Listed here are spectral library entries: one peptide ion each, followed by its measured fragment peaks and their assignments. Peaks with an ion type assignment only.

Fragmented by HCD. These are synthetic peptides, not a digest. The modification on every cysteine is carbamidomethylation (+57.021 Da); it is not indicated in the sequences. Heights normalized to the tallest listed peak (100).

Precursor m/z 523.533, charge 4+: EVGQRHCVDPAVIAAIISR
1. 625.290 <100%> b(11)^2+
2. 674.824 <86%> b(12)^2+
3. 630.393 <59%> y(6)
4. 559.356 <58%> y(5)
5. 375.235 <41%> y(3)
6. 541.246 <40%> b(9)^2+
7. 488.319 <33%> y(4)
8. 731.366 <20%> b(13)^2+
9. 589.772 <19%> b(10)^2+
10. 532.240 <17%> b(9)-H2O^2+
11. 616.283 <16%> b(11)-H2O^2+
12. 262.152 <13%> y(2)
13. 743.478 <12%> y(7)
14. 1081.485 <12%> b(9)
15. 767.389 <11%> b(14)^2+ M+1
16. 766.880 <10%> b(14)^2+
17. 175.120 <10%> y(1)
18. 665.820 <9%> b(12)-H2O^2+
19. 157.133 <9%> int. IA-CO
20. 268.165 <8%> int. PAV
21. 201.123 <7%> a(2)
22. 185.128 <6%> int. IA
23. 244.663 <5%> y(4)^2+
24. 169.097 <5%> int. PA
25. 245.125 <5%> y(2)-NH3
26. 256.166 <5%> int. IAA
27. 580.764 <4%> b(10)-H2O^2+
28. 199.180 <4%> int. II-CO
29. 110.071 <4%> imm H
30. 802.402 <4%> b(15)^2+
31. 358.209 <3%> y(3)-NH3
32. 483.732 <3%> b(8)^2+
33. 284.124 <3%> int. DPA
34. 1063.470 <2%> b(9)-H2O
35. 722.368 <2%> b(13)-H2O^2+
36. 141.102 <2%> int. PA-CO
37. 434.196 <2%> b(7)^2+
38. 185.164 <2%> int. VI-CO
39. 541.343 <2%> y(5)-H2O
40. 213.159 <2%> int. VI
41. 842.540 <2%> y(8)
42. 372.240 <2%> y(7)^2+
43. 966.458 <2%> b(8)
44. 158.093 <1%> y(1)-NH3
45. 227.175 <1%> int. II
Assignment confidence: near certain, 99%

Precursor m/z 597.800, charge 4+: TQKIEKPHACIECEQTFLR
1. 536.319 <100%> y(4)
2. 718.371 <83%> b(12)^2+
3. 664.377 <58%> y(5)
4. 435.271 <49%> y(3)
5. 230.113 <37%> b(2)
6. 653.850 <35%> b(11)^2+
7. 647.355 <31%> y(5)-NH3
8. 798.385 <31%> b(13)^2+
9. 175.119 <28%> y(1)
10. 288.203 <27%> y(2)
11. 133.043 <23%> imm C(cam)
12. 793.419 <20%> y(6)
13. 862.904 <17%> b(14)^2+
14. 120.081 <16%> imm F
15. 646.367 <16%> y(5)-H2O
16. 953.447 <15%> y(7)
17. 471.294 <14%> b(4)
18. 775.405 <14%> y(6)-H2O
19. 600.337 <14%> b(5)
20. 776.395 <13%> y(6)-NH3
21. 290.081 <11%> int. EC
22. 398.540 <10%> b(10)^3+
23. 589.297 <10%> b(10)-NH3^2+ M+1
24. 323.687 <9%> y(5)-H2O^2+
25. 479.253 <9%> b(12)^3+
26. 358.207 <9%> b(3)
27. 588.794 <8%> b(10)-NH3^2+
28. 102.055 <7%> imm E
29. 709.361 <7%> b(12)-H2O^2+
30. 110.072 <7%> imm H
31. 935.446 <6%> y(7)-H2O
32. 1033.578 <6%> b(9)
33. 926.938 <6%> b(15)^2+
34. 789.388 <6%> b(13)-H2O^2+
35. 583.313 <6%> b(5)-NH3
36. 271.177 <6%> y(2)-NH3
37. 708.317 <5%> int. PHACIE
38. 235.118 <5%> int. PH
39. 588.305 <5%> b(10)-H2O^2+
40. 532.594 <4%> b(13)^3+
41. 272.071 <4%> int. EC-H2O
42. 262.086 <4%> int. EC-CO
43. 593.296 <4%> precursor-H2O^4+
Assignment confidence: near certain, 99%

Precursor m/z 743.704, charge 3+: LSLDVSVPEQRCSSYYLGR
1. 758.355 <100%> y(12)^2+
2. 851.404 <91%> y(14)^2+
3. 900.938 <70%> y(15)^2+
4. 173.128 <55%> a(2)
5. 645.306 <55%> y(10)^2+
6. 201.123 <54%> b(2)
7. 958.453 <45%> y(16)^2+
8. 316.150 <42%> int. SLD
9. 749.841 <34%> y(12)-NH3^2+
10. 175.119 <27%> y(1)
11. 187.108 <25%> int. VS
12. 1498.677 <23%> y(12)-NH3
13. 807.888 <23%> y(13)^2+
14. 284.124 <18%> int. DVS-H2O
15. 136.076 <18%> imm Y
16. 1005.445 <18%> y(8)
17. 159.113 <17%> int. VS-CO
18. 1058.511 <16%> y(18)^2+
19. 429.234 <16%> b(4)
20. 1014.994 <15%> y(17)^2+
21. 229.118 <15%> int. LD
22. 302.134 <13%> int. DVS
23. 845.417 <12%> y(7)
24. 296.196 <12%> b(3)-H2O
25. 232.141 <11%> y(2)
26. 328.194 <11%> y(3)-NH3
27. 183.113 <11%> b(2)-H2O
28. 227.102 <10%> int. PE
29. 215.103 <10%> int. DV
30. 508.287 <9%> y(4)
31. 415.219 <9%> int. SLDV
32. 345.223 <9%> y(3)
33. 1144.519 <9%> y(9)-NH3
34. 199.108 <8%> int. PE-CO
35. 636.798 <8%> y(10)-NH3^2+
36. 158.092 <8%> y(1)-NH3
37. 1272.581 <7%> y(10)-NH3
38. 355.159 <7%> int. PEQ
39. 671.355 <7%> y(5)
40. 891.932 <6%> y(15)-H2O^2+
41. 842.898 <6%> y(14)-NH3^2+
42. 636.301 <5%> y(10)-H2O^2+
43. 1401.626 <5%> y(11)-NH3
44. 949.940 <5%> y(16)-NH3^2+
45. 581.273 <4%> y(9)^2+
46. 112.087 <4%> imm R-NH3
47. 298.139 <4%> int. SLD-H2O
48. 799.377 <4%> y(13)-NH3^2+
49. 842.403 <4%> y(14)-H2O^2+
50. 511.263 <4%> int. PEQR
51. 749.343 <4%> y(12)-H2O^2+
52. 949.439 <4%> y(16)-H2O^2+
53. 1050.001 <4%> y(18)-NH3^2+
54. 411.226 <3%> b(4)-H2O
55. 709.830 <3%> y(11)^2+
56. 169.097 <2%> int. VS-H2O
Assignment confidence: near certain, 99%